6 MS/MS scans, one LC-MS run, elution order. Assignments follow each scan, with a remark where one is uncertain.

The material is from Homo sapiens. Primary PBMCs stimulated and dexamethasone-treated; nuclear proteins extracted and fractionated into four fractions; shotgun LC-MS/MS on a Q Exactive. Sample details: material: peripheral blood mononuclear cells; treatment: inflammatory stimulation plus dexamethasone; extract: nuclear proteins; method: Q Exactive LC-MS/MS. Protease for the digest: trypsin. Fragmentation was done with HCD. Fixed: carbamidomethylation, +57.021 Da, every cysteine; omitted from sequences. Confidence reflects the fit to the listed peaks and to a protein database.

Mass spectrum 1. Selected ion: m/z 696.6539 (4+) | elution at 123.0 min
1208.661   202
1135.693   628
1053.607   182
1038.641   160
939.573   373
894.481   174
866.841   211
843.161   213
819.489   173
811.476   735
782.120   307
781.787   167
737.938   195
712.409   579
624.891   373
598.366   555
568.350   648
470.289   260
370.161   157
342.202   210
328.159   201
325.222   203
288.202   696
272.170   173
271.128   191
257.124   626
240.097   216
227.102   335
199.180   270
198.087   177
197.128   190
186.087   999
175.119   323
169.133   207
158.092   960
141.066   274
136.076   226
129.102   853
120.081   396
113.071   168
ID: NAAALSQALRLEAPELPVKVNPTKPR
Match confidence: 99%
Calculated mass: 2782.5817 Da
Fragment matches: 175.119 y(1), 272.170 y(2), 598.366 y(5), 712.409 y(6), 811.476 y(7), 939.573 y(8), 470.289 y(8)(2+), 1038.641 y(9), 1135.693 y(10), 568.350 y(10)(2+), 624.891 y(11)(2+), 737.938 y(13)(2+), 781.787 y(21)(3+), 819.489 y(22)(3+), 843.161 y(23)(3+), 866.841 y(24)(3+), 186.087 b(2), 257.124 b(3), 328.159 b(4), 240.097 b(3)-NH3, 158.092 a(2), 169.133 internal PV-CO, 197.128 internal PV, 227.102 internal PE, 325.222 internal PVK, 782.120 y(21)(3+) M+1

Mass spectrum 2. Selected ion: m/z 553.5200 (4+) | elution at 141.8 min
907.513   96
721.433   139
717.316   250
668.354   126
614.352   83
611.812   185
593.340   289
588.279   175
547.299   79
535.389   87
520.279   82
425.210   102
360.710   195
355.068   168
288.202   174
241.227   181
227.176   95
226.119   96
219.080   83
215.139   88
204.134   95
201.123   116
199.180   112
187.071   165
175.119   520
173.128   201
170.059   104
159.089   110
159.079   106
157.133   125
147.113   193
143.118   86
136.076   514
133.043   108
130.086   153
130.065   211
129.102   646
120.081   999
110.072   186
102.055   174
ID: M[+15.9949]ATEVAADALGEEWKGYVVR
Match confidence: 90%
Calculated mass: 2210.0678 Da
Fragment matches: 175.119 y(1), 593.340 y(5), 721.433 y(6), 907.513 y(7), 611.812 y(10)(2+), 668.354 y(11)(2+), 219.080 b(2), 102.055 imm(E), 136.076 imm(Y), 159.089 imm(W)

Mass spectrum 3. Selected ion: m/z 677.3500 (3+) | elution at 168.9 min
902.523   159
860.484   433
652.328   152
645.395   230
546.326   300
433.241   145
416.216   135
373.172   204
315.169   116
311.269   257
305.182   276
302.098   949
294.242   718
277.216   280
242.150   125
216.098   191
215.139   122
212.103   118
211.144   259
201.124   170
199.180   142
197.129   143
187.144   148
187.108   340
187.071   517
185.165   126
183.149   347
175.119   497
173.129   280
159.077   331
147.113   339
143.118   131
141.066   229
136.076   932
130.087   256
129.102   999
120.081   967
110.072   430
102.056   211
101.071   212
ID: GEDVPLTEQ[+0.9840]TVSQVLQSAK
Match confidence: 55%
Alternative assignments: GEDVPLTEQTVSQVLQSAK isolated at M+1, probability 35%
The extra dalton could be deamidation or an isotope peak.
Fragment matches, assuming the first: 147.113 y(1), 305.182 y(3), 433.241 y(4), 546.326 y(5), 645.395 y(6), 860.484 y(8), 187.071 b(2), 302.098 b(3), 129.102 y(1)-H2O, 130.087 y(1)-NH3, 201.124 y(2)-NH3, 416.216 y(4)-NH3, 159.077 a(2), 315.169 internal VSQ, 101.071 imm(Q), 102.056 imm(E)

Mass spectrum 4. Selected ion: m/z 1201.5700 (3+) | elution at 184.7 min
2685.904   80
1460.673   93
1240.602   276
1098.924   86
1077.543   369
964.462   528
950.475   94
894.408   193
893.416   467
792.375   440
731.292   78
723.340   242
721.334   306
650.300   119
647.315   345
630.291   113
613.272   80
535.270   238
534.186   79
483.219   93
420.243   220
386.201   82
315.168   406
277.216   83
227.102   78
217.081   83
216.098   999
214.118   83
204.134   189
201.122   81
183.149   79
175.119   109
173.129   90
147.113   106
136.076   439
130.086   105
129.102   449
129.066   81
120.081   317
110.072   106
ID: TNVANFPGHSGPITSIAFSEN[+0.9840]GYYLATAADDSSVK
Match confidence: 80%
Alternative assignments: TNVAN[+0.9840]FPGHSGPITSIAFSENGYYLATAADDSSVK, probability 5%; none of these, probability 15%
The peaks do not settle the modification site.
Fragment matches, assuming the first: 147.113 y(1), 420.243 y(4), 535.270 y(5), 650.300 y(6), 721.334 y(7), 792.375 y(8), 893.416 y(9), 964.462 y(10), 1077.543 y(11), 1240.602 y(12), 1460.673 y(14), 216.098 b(2), 315.168 b(3), 386.201 b(4), 647.315 b(6), 129.102 y(1)-H2O, 130.086 y(1)-NH3, 483.219 b(5)-NH3, 630.291 b(6)-NH3, 173.129 internal SI-CO, 201.122 internal SI, 214.118 internal NV, 217.081 internal SE, 110.072 imm(H), 120.081 imm(F), 136.076 imm(Y)

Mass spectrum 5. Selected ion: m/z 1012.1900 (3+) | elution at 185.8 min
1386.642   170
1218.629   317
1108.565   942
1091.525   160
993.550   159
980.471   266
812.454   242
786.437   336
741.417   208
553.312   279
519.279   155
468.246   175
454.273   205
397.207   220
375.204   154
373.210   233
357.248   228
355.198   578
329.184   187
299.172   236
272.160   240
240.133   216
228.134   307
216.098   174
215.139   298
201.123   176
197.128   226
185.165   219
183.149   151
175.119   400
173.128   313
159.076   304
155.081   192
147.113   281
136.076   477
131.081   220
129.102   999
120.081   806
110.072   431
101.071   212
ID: SALTVQFVQGIFVEKYDPTIEDSYRK isolated at M+1
Match confidence: 85%
Alternative assignments: none of these, probability 15%
Calculated mass: 3032.5495 Da
Fragment matches: 147.113 y(1), 553.312 y(4), 1108.565 y(9), 1386.642 y(11), 159.076 b(2), 272.160 b(3), 373.210 b(4), 129.102 y(1)-H2O, 1091.525 y(9)-NH3, 355.198 b(4)-H2O, 454.273 b(5)-H2O, 131.081 a(2), 173.128 internal TV-CO, 197.128 internal LT-H2O, 201.123 internal TV, 215.139 internal LT, 228.134 internal VQ, 299.172 internal QGI, 329.184 internal TVQ, 375.204 internal VQF, 101.071 imm(Q), 120.081 imm(F), 136.076 imm(Y)

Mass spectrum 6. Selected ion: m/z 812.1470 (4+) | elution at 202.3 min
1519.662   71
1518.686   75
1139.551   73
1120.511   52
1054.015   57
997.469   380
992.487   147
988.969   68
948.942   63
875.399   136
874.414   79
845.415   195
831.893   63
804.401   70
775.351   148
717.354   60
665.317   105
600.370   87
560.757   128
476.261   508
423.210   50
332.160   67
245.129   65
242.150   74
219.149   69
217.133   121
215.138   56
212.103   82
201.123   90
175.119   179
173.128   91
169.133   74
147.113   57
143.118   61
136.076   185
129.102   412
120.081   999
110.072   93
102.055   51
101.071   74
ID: KCDISLQFFLPFSLGKEDGSGDRGDGPFR
Match confidence: 90%
Calculated mass: 3244.5611 Da
Fragment matches: 175.119 y(1), 476.261 y(4), 804.401 y(7), 1120.511 y(11), 560.757 y(11)(2+), 775.351 y(15)(2+), 831.893 y(16)(2+), 875.399 y(17)(2+), 948.942 y(18)(2+), 997.469 y(19)(2+), 665.317 y(19)(3+), 1054.015 y(20)(2+), 717.354 b(6), 845.415 b(7), 423.210 b(7)(2+), 992.487 b(8), 1139.551 b(9), 988.969 y(19)-NH3(2+), 173.128 internal IS-CO, 201.123 internal IS, 217.133 internal PF-CO, 242.150 internal LQ, 245.129 internal PF, 332.160 internal PFS, 101.071 imm(Q), 102.055 imm(E), 120.081 imm(F)